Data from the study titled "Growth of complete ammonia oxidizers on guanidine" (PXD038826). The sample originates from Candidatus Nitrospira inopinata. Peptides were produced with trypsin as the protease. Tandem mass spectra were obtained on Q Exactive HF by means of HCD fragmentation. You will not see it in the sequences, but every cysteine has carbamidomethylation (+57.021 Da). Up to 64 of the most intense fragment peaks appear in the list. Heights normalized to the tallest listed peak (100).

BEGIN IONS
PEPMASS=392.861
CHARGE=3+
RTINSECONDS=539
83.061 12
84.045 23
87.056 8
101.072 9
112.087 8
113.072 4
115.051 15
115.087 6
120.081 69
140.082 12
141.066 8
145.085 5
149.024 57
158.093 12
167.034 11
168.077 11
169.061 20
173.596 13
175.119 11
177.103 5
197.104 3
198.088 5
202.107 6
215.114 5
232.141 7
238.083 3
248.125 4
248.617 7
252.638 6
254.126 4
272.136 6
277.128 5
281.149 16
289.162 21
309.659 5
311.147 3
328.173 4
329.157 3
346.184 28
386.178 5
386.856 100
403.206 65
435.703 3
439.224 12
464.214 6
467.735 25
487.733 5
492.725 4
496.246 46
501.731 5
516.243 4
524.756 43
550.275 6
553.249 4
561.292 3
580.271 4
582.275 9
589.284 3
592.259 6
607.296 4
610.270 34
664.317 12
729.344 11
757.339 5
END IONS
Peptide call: QGGGGRGGFGGGGR
Certainty: 99%
Modifications: none
Molecular formula: C46H73N21O16
Monoisotopic mass: 1175.5544 Da
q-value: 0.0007
Organism: Candidatus Nitrospira
Neutral mass: 1175.561 Da
Residues the ladder does not order: G5-R6
Annotation: imm(Q-NH3) (84.045), internal-GG-CO (87.056), a1 (101.072), imm(R-NH3) (112.087), internal-GG (115.051), imm(F) (120.081), y3++ (145.085), a2 (158.093), b2-H2O (168.077), b2-NH3 (169.061), y4++ (173.596), y1 (175.119), y5++ (202.107), a3 (215.114), y2 (232.141), b6-H2O++ (248.125), b6-NH3++ (248.617), y3-NH3 (272.136), b7-NH3++ (277.128), y3 (289.162), y4-H2O (328.173), y4-NH3 (329.157), y4 (346.184), y5-NH3 (386.178), p-H2O+++ (386.856), y5 (403.206), b11-H2O++ (435.703), y10++ (439.224), b12-H2O++ (464.214), y11++ (467.735), y12-NH3++ (487.733), b13-H2O++ (492.725), y12++ (496.246), b13++ (501.731), y13-NH3++ (516.243), y13++ (524.756), y6 (550.275), b7-NH3 (553.249), y7 (607.296), b8-NH3 (610.270), y8 (664.317), b9-NH3 (757.339)